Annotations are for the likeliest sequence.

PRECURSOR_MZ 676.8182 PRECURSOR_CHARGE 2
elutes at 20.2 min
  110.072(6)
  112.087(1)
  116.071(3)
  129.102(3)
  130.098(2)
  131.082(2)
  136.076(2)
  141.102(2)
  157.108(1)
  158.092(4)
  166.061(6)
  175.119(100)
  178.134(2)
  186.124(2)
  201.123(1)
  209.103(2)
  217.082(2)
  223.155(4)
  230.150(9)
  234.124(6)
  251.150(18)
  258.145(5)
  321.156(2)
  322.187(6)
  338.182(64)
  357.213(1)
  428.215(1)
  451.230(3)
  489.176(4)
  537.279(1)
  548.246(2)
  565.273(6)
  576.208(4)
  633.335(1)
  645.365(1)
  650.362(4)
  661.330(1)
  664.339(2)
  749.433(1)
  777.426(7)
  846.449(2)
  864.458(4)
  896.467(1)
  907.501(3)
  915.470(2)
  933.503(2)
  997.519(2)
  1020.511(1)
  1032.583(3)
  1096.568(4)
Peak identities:
immonium H	110.072
immonium R-NH3	112.087
immonium Y	136.076
y1-H2O	157.108
y1-NH3	158.092
y1	175.119
HA internal	209.103
a2	223.155
b2	251.150
y2-NH3	321.156
b3	322.187
y2	338.182
AENI internal	428.215
b4	451.230
y3	489.176
a5	537.279
b5-NH3	548.246
b5	565.273
y4	576.208
b6-NH3	661.330
a7	749.433
b7	777.426
b8-H2O	846.449
b8	864.458
Best match: LHAENIVSC[+47.9847]YR
Match confidence: good, 90%
Modified residues: trioxidation on C9 | Calculated mass: 1351.6190 Da | Error: +2.1 ppm | Matched intensity: 78% | Bond coverage: 8 of 10 | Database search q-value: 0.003 | Organism: Thermoclostridium stercorarium | Measured neutral mass: 1351.622 Da

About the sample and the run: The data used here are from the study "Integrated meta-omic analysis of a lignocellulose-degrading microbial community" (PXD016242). Sample conditions: organism: SEM1b microbial consortium (Ruminiclostridium thermocellum, Coprothermobacter proteolyticus, Methanothermobacter thermautotrophicus and others); material: cells from culture; medium: spruce cellulose medium; time: 38 h. Peptides were generated by digestion with trypsin. Instrument: Q Exactive, HCD.